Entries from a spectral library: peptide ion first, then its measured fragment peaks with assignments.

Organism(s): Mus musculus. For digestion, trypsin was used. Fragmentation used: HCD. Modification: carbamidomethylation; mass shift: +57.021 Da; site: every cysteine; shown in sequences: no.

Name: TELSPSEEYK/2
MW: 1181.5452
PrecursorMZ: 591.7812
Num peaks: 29
131.070 13
131.621 8
140.070 15
170.205 8
172.540 9
173.427 37
173.446 90
178.053 9
185.093 14 internal SP
201.123 14 internal LS
203.103 77 a2
231.098 77 b2
310.177 12 y2
372.766 11
443.183 16
502.217 11
538.523 13
637.263 14
655.298 16 y5
690.084 12
706.391 49
734.987 11
739.913 15
752.346 100 y6
784.334 17
839.379 62 y7
912.388 14
952.457 60 y8
1105.396 12
Assignment confidence: 0.99